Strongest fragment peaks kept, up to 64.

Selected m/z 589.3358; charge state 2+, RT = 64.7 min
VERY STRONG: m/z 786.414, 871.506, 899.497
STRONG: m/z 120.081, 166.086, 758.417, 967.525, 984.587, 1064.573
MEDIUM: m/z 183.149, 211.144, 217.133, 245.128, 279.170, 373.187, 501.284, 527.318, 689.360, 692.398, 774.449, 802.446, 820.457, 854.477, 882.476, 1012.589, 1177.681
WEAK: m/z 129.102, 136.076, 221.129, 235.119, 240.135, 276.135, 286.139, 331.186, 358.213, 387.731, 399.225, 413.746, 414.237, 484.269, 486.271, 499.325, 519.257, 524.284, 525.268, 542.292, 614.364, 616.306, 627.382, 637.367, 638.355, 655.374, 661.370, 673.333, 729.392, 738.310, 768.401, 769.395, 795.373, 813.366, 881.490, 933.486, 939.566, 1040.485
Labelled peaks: 166.086 (y1); 279.170 (y2); 692.398 (y6); 820.457 (y7); 967.525 (y8); 484.269 (y8^2+); 1064.573 (y9); 211.144 (b2); 358.213 (b3); 486.271 (b4); 614.364 (b5); 729.392 (b6); 786.414 (b7); 899.497 (b8); 1012.589 (b9); 802.446 (y7-H2O); 524.284 (y9-NH3^2+); 768.401 (b7-H2O); 769.395 (b7-NH3); 881.490 (b8-H2O); 882.476 (b8-NH3); 183.149 (a2); 758.417 (a7); 871.506 (a8); 984.587 (a9); 217.133 (int. PF-CO); 245.128 (int. PF); 276.135 (int. FQ); 286.139 (int. DGI); 373.187 (int. PFQ); 399.225 (int. DGII); 414.237 (int. KDGI); 501.284 (int. PFQK); 519.257 (int. FQKD); 616.306 (int. PFQKD); 673.333 (int. PFQKDG); 120.081 (immonium F)
Best hit: LPFQKDGIIF (prob. 0.99)
Modified residues: none | Chemical formula: C58H88N12O14 | Calculated monoisotopic mass: 1176.6543 Da | Matched intensity: 84% | Backbone bonds with an ion: 9 of 9 | Neutral mass: 1176.657 Da

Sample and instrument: Species of origin: Homo sapiens. Sample conditions: strain: C1R.B*35:01; material: B-lymphoblastoid cells; genotype: transfected with HLA-B*35:01; treatment: uninfected; extract: HLA class I peptides immunopurified with W6/32 antibody; fraction: pool 6. Note that the peptides were measured with no protease digestion. Instrument: Q Exactive.